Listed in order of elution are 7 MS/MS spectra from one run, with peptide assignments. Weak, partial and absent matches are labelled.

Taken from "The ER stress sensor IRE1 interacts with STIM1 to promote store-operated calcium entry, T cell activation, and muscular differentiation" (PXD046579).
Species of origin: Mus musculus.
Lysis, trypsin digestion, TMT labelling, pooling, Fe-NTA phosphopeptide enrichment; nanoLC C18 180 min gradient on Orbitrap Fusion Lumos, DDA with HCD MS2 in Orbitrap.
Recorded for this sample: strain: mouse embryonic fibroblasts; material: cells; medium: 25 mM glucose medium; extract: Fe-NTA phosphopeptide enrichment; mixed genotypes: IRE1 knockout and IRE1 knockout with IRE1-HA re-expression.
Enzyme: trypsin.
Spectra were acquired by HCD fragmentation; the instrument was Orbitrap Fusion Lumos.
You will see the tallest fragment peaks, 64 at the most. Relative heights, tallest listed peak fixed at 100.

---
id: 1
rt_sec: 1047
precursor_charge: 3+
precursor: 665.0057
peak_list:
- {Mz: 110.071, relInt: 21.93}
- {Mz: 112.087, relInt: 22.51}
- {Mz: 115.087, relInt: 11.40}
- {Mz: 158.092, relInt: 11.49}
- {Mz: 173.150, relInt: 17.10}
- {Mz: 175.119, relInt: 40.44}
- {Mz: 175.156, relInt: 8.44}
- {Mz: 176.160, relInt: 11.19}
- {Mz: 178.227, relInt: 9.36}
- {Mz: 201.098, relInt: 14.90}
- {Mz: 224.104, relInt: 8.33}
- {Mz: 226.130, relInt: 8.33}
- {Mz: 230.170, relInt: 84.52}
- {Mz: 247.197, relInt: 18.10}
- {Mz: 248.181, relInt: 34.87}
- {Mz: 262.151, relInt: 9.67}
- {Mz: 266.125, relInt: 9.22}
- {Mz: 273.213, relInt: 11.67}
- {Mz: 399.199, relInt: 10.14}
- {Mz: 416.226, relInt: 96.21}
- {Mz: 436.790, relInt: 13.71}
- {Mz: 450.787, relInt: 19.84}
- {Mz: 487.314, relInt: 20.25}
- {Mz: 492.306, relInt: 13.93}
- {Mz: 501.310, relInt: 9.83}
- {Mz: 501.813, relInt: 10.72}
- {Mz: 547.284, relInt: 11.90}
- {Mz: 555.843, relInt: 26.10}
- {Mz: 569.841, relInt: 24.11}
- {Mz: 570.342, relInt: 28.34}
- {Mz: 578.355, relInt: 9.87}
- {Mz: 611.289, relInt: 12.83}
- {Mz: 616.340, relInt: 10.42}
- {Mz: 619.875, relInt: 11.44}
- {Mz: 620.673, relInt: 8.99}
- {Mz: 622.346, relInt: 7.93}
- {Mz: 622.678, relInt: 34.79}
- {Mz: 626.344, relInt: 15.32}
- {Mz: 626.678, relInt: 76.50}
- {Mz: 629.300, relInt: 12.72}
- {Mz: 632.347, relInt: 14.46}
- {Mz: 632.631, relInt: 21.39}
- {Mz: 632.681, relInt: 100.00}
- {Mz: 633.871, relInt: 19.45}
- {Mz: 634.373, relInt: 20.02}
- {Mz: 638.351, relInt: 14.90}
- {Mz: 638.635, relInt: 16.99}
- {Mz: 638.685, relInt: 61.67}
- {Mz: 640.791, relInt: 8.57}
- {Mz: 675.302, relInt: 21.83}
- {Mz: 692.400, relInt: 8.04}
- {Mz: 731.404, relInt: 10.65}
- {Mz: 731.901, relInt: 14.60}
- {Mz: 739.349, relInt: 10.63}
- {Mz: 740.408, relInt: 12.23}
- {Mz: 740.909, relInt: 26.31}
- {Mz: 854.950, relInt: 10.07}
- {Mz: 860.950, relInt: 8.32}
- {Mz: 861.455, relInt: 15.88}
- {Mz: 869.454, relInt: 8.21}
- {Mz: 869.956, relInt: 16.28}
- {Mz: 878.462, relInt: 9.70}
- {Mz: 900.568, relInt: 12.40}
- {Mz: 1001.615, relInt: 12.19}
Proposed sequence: (tmt)-AK(tmt)NQTHQGSS(ph)PGSR
How sure: 0.95
Elemental formula: C73[13C]8H136N25[15N]2O29P
Stretches of unproven order: A1-Q4, G8-S10, P11-G12
Identified fragments: immonium H = 110.071, immonium R-NH3 = 112.087, y1-NH3+ = 158.092, y1+ = 175.119, whole tag = 230.170, y2+ = 262.151, a1+ = 273.213, y4-NH3+ = 399.199, y4+ = 416.226, b4++ = 450.787, b5-H2O++ = 492.306, b5++ = 501.310, b5++ iso1 = 501.813, b6++ = 569.841, b6++ iso1 = 570.342, y7-H3PO4+ = 629.300, parent-H3PO4+++ = 632.347, b7++ = 633.871, b7++ iso1 = 634.373, b10-H3PO4++ = 740.408, b4+ = 900.568, b5+ = 1001.615

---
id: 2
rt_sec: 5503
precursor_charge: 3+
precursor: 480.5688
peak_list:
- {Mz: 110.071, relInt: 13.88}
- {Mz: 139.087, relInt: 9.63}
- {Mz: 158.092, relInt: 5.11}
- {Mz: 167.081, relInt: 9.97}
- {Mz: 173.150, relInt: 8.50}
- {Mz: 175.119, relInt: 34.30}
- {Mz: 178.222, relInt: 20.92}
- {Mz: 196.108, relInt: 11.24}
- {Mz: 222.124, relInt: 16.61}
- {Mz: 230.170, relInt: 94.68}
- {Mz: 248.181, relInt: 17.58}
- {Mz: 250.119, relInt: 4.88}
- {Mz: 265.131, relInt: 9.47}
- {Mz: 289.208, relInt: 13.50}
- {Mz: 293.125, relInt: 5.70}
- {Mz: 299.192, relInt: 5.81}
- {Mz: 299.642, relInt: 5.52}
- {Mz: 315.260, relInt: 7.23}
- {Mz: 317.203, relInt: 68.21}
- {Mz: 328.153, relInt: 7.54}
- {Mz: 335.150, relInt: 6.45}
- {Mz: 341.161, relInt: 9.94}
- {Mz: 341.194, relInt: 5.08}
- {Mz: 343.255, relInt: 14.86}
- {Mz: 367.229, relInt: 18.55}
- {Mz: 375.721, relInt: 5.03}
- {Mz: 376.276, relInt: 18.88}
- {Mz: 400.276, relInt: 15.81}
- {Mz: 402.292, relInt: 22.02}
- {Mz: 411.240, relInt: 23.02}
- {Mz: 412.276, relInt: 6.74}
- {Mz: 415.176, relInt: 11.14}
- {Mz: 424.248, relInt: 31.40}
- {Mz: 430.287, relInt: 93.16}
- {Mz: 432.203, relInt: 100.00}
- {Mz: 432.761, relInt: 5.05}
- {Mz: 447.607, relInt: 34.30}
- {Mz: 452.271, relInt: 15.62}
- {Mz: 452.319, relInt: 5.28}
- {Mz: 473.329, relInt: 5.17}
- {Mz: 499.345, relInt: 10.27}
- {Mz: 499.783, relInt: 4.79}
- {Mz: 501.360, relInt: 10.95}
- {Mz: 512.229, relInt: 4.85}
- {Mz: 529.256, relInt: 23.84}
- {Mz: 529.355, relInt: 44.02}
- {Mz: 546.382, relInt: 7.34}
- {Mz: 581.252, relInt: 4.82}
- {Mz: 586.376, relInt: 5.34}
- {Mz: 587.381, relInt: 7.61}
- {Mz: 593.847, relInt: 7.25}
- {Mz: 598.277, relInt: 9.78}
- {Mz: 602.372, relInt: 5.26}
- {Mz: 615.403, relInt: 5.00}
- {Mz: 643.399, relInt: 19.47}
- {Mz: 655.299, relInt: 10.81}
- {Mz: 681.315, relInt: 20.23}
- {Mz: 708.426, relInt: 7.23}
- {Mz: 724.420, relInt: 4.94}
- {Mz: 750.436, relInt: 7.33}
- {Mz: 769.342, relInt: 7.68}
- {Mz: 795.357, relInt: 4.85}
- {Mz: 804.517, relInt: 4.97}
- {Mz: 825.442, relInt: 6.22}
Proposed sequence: (tmt)-SIVNTS(ph)PPC(cam)R
How sure: 0.98
Elemental formula: C54[13C]4H100N16[15N]O21PS
Stretches of unproven order: T5-S6
Identified fragments: y1-NH3+ = 158.092, y1+ = 175.119, whole tag = 230.170, y4++ = 265.131, a1+ = 289.208, y5-H3PO4++ = 299.642, b1+ = 317.203, y2+ = 335.150, a2+ = 402.292, b2-H2O+ = 412.276, y3-NH3+ = 415.176, b2+ = 430.287, y3+ = 432.203, a3+ = 501.360, y4-NH3+ = 512.229, y4+ = 529.256, b3+ = 529.355, y5-H3PO4+ = 598.277, a4+ = 615.403, b4+ = 643.399

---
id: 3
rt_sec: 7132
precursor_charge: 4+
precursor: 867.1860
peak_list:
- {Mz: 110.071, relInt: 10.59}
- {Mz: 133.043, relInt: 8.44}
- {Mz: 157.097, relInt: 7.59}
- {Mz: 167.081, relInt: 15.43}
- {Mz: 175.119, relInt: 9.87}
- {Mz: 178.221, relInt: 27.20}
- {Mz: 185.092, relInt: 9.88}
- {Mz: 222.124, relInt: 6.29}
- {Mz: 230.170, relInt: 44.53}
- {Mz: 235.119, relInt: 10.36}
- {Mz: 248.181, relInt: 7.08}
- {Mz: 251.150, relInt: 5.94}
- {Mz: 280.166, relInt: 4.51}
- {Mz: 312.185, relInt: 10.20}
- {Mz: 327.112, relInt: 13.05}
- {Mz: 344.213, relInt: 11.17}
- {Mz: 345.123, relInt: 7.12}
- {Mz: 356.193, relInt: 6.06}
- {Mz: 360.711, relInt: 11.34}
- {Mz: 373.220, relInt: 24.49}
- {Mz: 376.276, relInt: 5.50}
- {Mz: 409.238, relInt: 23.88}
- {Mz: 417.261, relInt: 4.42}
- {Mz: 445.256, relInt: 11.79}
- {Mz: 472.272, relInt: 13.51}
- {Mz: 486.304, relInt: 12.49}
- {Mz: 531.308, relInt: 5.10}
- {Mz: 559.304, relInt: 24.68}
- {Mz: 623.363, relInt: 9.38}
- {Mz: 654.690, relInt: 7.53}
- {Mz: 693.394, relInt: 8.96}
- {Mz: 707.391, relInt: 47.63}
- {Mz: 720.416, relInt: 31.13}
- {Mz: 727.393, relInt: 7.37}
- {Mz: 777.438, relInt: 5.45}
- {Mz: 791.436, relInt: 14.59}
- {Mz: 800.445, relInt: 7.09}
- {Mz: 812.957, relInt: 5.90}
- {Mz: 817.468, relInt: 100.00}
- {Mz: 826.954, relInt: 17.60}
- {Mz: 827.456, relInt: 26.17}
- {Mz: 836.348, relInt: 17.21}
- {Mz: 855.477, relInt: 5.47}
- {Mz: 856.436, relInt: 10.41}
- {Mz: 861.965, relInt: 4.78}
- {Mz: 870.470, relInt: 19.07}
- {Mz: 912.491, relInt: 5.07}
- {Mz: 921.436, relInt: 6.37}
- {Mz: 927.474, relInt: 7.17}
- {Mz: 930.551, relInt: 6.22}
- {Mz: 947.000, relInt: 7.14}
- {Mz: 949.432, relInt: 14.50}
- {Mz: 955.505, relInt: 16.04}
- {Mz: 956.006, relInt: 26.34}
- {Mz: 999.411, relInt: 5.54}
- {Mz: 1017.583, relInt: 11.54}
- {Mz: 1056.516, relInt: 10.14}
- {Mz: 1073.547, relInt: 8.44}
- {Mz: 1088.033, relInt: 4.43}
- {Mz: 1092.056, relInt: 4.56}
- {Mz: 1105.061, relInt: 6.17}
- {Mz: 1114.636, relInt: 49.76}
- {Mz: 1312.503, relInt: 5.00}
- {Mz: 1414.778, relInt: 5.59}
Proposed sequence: (tmt)-NQSPAEAEK(tmt)PAASTS(ph)PSC(cam)PSLPPHLPTR
How sure: 0.75
Other candidates: (tmt)-NQSPAEAEK(tmt)PAAST(ph)SPSC(cam)PSLPPHLPTR [0.15]; (tmt)-NQSPAEAEK(tmt)PAASTSPS(ph)C(cam)PSLPPHLPTR [0.05]
The site of the modification is ambiguous.
Identified fragments for the leading candidate: immonium H = 110.071, immonium C(cam) = 133.043, SP-CO internal = 157.097, SP-H2O internal = 167.081, y1+ = 175.119, SP internal = 185.092, whole tag = 230.170, PH internal = 235.119, HL internal = 251.150, y5++ = 312.185, PSC(cam)-H2O internal = 327.112, b1+ = 344.213, PSC(cam) internal = 345.123, y3-NH3+ = 356.193, y6++ = 360.711, y3+ = 373.220, y7++ = 409.238, LPPH internal = 445.256, b2+ = 472.272, y4+ = 486.304, a3+ = 531.308, b3+ = 559.304, y5+ = 623.363, b9++ = 707.391, y6+ = 720.416, b5+ = 727.393, b11++ = 791.436, y7-NH3+ = 800.445, y7+ = 817.468, b12++ = 826.954, b12++ iso1 = 827.456, PAEAEK(tmt) internal = 855.477, b6+ = 856.436, b13-NH3++ = 861.965, b13++ = 870.470, b7+ = 927.474, y8+ = 930.551, b15-H3PO4++ = 955.505, b15-H3PO4++ iso1 = 956.006, y9+ = 1017.583, b8+ = 1056.516, y10+ = 1114.636

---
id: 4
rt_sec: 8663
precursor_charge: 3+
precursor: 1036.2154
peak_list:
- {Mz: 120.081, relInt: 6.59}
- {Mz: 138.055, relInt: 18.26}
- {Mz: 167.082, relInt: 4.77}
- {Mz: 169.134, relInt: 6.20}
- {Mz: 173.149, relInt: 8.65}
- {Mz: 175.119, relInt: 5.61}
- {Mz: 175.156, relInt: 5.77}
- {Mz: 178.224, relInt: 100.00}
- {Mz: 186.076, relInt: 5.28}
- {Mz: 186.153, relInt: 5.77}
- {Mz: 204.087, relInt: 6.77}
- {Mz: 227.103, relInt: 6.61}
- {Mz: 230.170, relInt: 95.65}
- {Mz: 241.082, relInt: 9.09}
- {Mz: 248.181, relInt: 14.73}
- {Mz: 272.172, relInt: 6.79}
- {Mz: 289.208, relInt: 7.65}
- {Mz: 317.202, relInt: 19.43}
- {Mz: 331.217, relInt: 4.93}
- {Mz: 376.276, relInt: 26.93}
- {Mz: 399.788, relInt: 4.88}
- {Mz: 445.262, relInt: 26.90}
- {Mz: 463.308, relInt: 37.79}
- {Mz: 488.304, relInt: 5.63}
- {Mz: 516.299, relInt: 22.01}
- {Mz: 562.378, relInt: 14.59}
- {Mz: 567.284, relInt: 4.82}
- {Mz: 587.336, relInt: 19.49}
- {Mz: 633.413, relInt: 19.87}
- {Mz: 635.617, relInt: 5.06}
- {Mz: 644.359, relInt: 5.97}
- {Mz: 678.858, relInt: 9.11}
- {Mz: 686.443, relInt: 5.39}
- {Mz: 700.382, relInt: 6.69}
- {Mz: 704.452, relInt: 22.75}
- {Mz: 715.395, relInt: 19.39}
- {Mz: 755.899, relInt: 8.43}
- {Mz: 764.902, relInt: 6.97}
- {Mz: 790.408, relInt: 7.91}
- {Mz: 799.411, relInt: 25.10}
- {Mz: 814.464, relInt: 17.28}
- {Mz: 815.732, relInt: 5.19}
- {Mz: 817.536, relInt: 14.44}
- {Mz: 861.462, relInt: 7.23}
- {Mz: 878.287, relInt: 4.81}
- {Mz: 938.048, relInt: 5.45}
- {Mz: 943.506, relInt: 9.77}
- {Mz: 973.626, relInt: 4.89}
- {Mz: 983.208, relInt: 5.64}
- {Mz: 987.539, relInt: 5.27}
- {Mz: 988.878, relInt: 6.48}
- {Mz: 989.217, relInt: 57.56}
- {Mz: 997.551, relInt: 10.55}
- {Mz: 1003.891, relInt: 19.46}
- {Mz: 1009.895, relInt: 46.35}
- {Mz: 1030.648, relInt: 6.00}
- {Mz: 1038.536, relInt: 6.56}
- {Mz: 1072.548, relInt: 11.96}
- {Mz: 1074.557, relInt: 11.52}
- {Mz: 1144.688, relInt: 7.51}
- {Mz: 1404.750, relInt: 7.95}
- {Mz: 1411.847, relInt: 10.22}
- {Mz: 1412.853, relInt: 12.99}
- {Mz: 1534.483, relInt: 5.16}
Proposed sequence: (tmt)-SQAAGAVEEQRATS(ph)PVANGGVLAAVSK(tmt)
How sure: 0.95
Other candidates: (tmt)-SQAAGAVEEQRAT(ph)SPVANGGVLAAVSK(tmt) [0.05]
The site of the modification is ambiguous.
Elemental formula: C123[13C]8H223N36[15N]2O46P
Stretches of unproven order: Q10-R11, A12-T13, P15-A17, G20-V21
Identified fragments for the leading candidate: whole tag = 230.170, a1+ = 289.208, b1+ = 317.202, y1+ = 376.276, b2+ = 445.262, y2+ = 463.308, a3+ = 488.304, b3+ = 516.299, y3+ = 562.378, b4+ = 587.336, y4+ = 633.413, b5+ = 644.359, b11++ = 678.858, y5-H2O+ = 686.443, y5+ = 704.452, b6+ = 715.395, b13-H2O++ = 755.899, b13++ = 764.902, b14-H3PO4++ = 799.411, b7+ = 814.464, y6+ = 817.536, b8+ = 943.506, y8+ = 973.626, y9+ = 1030.648, b9+ = 1072.548, y10+ = 1144.688, y13+ = 1411.847, y13+ iso1 = 1412.853

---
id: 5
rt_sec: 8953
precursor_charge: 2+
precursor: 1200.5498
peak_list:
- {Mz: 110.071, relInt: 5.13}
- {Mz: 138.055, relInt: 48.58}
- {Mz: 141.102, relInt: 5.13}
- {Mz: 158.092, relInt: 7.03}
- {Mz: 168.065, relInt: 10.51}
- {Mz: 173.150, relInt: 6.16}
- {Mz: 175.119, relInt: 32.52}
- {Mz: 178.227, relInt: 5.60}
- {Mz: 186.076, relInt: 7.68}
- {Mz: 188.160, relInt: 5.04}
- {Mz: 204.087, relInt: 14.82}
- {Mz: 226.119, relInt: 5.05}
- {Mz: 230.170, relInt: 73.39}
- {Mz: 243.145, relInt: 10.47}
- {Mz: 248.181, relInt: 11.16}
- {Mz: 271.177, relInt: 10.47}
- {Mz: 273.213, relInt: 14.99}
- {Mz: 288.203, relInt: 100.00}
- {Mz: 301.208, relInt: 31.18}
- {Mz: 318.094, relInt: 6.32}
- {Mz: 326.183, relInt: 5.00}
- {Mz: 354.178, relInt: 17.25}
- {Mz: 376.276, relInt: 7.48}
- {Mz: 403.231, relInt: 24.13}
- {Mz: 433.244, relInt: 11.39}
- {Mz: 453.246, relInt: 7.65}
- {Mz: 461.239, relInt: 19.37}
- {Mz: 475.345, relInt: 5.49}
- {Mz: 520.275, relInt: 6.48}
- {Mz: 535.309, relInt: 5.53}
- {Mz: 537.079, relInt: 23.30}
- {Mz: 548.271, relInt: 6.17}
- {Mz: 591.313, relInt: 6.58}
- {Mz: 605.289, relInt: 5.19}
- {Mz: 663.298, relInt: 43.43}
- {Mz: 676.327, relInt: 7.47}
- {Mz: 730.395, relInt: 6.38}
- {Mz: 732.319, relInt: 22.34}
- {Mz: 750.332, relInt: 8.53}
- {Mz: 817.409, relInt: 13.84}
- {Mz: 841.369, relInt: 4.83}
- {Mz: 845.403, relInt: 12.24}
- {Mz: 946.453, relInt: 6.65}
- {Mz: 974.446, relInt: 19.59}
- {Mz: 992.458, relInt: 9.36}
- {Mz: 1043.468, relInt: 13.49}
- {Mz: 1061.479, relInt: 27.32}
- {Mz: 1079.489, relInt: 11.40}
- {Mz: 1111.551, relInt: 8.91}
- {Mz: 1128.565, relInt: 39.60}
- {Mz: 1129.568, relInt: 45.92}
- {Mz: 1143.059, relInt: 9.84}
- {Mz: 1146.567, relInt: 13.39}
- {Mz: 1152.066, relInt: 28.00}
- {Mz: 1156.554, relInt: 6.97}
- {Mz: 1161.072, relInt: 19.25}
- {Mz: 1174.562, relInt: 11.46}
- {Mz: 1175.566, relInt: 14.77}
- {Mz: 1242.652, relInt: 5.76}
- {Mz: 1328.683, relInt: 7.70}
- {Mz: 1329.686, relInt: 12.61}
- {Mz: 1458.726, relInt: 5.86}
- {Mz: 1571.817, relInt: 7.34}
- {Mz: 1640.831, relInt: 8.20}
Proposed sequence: (tmt)-AC(cam)SDSLES(ph)IPAGQVASDDLR
How sure: 0.65
Other candidates: (tmt)-AC(cam)SDS(ph)LESIPAGQVASDDLR [0.30]
The site of the modification is ambiguous.
Identified fragments for the leading candidate: y1-NH3+ = 158.092, y1+ = 175.119, PAG internal = 226.119, whole tag = 230.170, y2-NH3+ = 271.177, a1+ = 273.213, y2+ = 288.203, b1+ = 301.208, SDD internal = 318.094, PAGQ internal = 354.178, y3+ = 403.231, a2+ = 433.244, PAGQV internal = 453.246, b2+ = 461.239, a3+ = 520.275, b3+ = 548.271, y5+ = 605.289, b4+ = 663.298, y6+ = 676.327, b5-H2O+ = 732.319, b5+ = 750.332, b6-H2O+ = 845.403, b7-H2O+ = 974.446, b7+ = 992.458, b8-H3PO4+ = 1061.479, y11+ = 1128.565, y11+ iso1 = 1129.568, b9-H3PO4+ = 1174.562, b9-H3PO4+ iso1 = 1175.566

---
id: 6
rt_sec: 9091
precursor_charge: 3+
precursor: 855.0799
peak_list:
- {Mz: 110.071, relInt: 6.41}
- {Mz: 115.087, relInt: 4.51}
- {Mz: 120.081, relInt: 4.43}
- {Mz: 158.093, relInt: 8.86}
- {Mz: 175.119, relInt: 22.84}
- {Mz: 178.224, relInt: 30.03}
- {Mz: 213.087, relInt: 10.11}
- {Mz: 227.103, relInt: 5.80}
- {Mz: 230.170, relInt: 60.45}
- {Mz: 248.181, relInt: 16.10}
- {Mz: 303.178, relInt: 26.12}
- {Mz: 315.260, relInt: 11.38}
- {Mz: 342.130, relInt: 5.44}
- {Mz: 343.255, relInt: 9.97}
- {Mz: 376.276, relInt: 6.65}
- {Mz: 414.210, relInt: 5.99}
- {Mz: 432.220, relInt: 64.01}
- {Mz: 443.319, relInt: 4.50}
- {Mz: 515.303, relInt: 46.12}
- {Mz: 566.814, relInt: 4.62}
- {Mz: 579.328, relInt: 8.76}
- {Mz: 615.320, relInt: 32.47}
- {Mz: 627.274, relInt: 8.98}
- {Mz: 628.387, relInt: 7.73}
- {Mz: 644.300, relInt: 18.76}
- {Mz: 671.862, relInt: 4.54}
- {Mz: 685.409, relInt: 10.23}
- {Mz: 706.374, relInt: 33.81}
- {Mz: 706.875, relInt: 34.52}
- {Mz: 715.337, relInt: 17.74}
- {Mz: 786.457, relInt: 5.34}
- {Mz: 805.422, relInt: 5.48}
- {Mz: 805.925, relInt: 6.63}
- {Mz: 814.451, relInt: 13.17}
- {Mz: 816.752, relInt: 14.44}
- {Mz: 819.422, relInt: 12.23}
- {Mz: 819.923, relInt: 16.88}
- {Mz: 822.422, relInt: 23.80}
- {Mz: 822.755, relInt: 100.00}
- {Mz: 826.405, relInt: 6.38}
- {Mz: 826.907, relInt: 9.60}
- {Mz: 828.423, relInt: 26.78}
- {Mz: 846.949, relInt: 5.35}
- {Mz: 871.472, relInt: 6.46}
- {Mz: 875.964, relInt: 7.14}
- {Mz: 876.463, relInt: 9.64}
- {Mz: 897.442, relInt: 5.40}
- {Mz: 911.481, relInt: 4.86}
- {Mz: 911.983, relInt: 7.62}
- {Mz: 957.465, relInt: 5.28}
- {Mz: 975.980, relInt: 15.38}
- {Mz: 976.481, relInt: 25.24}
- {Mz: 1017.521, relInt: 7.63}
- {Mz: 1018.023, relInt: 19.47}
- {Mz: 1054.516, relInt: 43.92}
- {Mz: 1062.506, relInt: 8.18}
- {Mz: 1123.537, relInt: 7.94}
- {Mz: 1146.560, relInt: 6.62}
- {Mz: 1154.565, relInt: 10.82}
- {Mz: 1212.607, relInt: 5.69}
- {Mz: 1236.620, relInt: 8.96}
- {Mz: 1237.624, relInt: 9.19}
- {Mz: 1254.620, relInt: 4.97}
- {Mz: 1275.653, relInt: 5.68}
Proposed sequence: (tmt)-LGDLGEGSRDLS(ph)PELAPDEGAR
How sure: 0.99
Elemental formula: C101[13C]4H173N29[15N]O42P
Stretches of unproven order: G2-D3, S8-D10, P17-D18, G20-A21
Identified fragments: y1-NH3+ = 158.093, y1+ = 175.119, PD internal = 213.087, PE internal = 227.103, whole tag = 230.170, y3+ = 303.178, a1+ = 315.260, PDE internal = 342.130, b1+ = 343.255, y4-H2O+ = 414.210, y4+ = 432.220, b3+ = 515.303, b10++ = 615.320, y6-NH3+ = 627.274, b4+ = 628.387, y6+ = 644.300, b11++ = 671.862, b5+ = 685.409, b12-H3PO4++ = 706.374, b12-H3PO4++ iso1 = 706.875, y7+ = 715.337, a6+ = 786.457, b6+ = 814.451, b14-H3PO4++ = 819.422, b14-H3PO4++ iso1 = 819.923, parent-H3PO4+++ = 822.422, y16-H3PO4++ = 826.405, y16-H3PO4++ iso1 = 826.907, y8+ = 828.423, b7+ = 871.472, b15-H3PO4++ = 875.964, b15-H3PO4++ iso1 = 876.463, b16-H3PO4++ = 911.481, b16-H3PO4++ iso1 = 911.983, y9+ = 957.465, y19-H3PO4++ = 975.980, y19-H3PO4++ iso1 = 976.481, b18-H3PO4++ = 1017.521, y10+ = 1054.516, y11-H3PO4+ = 1123.537, b10-NH3+ = 1212.607, y12-H3PO4+ = 1236.620, y12-H3PO4+ iso1 = 1237.624

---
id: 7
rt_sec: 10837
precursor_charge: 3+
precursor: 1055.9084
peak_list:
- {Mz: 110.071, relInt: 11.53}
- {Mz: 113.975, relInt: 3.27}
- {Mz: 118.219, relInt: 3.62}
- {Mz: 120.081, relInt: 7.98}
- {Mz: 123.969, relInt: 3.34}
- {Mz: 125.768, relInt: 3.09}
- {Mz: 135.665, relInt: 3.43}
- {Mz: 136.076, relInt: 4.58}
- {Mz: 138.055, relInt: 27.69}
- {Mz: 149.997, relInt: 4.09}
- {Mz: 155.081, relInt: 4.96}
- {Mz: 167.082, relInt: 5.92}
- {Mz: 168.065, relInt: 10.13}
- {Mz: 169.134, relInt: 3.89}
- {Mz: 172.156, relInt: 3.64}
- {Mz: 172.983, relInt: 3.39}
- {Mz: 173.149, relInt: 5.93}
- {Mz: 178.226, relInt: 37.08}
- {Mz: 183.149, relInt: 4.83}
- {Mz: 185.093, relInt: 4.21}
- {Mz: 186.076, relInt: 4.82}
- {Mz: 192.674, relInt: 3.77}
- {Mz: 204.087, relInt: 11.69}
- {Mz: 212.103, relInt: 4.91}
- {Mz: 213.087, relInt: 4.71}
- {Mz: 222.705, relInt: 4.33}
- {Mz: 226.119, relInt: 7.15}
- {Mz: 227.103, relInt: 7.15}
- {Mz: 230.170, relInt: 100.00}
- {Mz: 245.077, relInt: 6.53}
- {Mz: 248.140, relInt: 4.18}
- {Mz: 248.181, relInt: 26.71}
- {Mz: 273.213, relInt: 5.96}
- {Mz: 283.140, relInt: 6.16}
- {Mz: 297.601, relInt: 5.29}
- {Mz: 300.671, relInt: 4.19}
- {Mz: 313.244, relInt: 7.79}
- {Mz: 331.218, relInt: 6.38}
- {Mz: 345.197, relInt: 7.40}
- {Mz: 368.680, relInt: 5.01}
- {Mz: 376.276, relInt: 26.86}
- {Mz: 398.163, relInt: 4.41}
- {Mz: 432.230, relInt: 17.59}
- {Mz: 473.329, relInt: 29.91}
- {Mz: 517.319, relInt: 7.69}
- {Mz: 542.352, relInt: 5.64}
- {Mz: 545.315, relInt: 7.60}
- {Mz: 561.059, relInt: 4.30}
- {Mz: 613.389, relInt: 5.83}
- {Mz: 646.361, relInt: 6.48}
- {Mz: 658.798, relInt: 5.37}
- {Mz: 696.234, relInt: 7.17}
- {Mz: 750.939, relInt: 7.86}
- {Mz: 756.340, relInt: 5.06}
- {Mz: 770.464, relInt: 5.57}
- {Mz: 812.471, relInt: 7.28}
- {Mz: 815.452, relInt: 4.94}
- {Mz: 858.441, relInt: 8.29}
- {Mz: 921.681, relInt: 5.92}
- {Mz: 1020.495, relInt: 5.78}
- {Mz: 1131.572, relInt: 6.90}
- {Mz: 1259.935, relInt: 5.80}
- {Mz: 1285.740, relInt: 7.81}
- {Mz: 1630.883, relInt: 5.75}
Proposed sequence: (tmt)-DSITPDIATK(tmt)PGQPLFLDSAS(ph)PK(tmt)
How sure: 0.98
Elemental formula: C131[13C]12H233N29[15N]3O45P
Stretches of unproven order: P5-D6, I7-K10, P11-S21
Identified fragments: immonium F = 120.081, whole tag = 230.170, PGQ internal = 283.140, b1+ = 345.197, y1+ = 376.276, b2+ = 432.230, y2+ = 473.329, a3+ = 517.319, y3-H3PO4+ = 542.352, b3+ = 545.315, y4-H3PO4+ = 613.389, b4+ = 646.361, b10++ = 750.939, y6-H3PO4+ = 815.452, b6+ = 858.441, y10-H3PO4+ = 1285.740